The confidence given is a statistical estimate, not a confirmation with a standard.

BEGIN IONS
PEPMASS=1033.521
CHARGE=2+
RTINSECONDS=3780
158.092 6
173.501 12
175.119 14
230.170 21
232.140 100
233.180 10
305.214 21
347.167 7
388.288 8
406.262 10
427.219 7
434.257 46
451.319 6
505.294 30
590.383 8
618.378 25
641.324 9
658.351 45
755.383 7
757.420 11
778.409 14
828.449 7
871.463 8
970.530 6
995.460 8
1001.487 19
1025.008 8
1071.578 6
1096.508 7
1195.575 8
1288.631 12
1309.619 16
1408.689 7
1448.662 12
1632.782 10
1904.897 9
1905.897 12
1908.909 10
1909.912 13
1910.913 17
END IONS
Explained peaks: 175.119 y1 +R; 232.140 y2 +G; 347.167 y3 +D; 658.351 y6 +PTL; 757.420 y7 +V; 871.463 y8 +N; 970.530 y9 +V; 1071.578 y10 +T; 1288.631 y12 +GC(cam); 1448.662 y13 +C(cam); 1632.782 y15 +AL; 434.257 b1 +(tmtpro)-E; 505.294 b2 +A; 618.378 b3 +L; 778.409 b4 +C(cam); 995.460 b6 +GC(cam); 1096.508 b7 +T; 1195.575 b8 +V; 1309.619 b9 +N; 1408.689 b10 +V; 158.092 y1-NH3; 641.324 y6-NH3; 406.262 a1; 590.383 a3; 1025.008 prec-NH3++; 427.219 int. PTLD; 305.214 cleaved tag
Interpretation: (tmtpro)-EALC(cam)GC(cam)TVNVPTLDGR (near certain, 99%)
PTMs: a TMTpro tag on the N-terminus, carbamidomethylation on C4 and carbamidomethylation on C6
Chemical formula: C79[13C]7H145N23[15N]2O29S2
Calculated monoisotopic mass: 2065.0257 Da
Backbone bonds with an ion: 12 of 15
Measured neutral mass: 2065.027 Da

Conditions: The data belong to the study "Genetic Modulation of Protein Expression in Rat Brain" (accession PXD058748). Sample organism: Rattus norvegicus. Conditions of this sample: material: whole brain. Enzymatic digestion was performed using trypsin. Fragmentation was carried out by HCD, with Orbitrap Fusion as the instrument.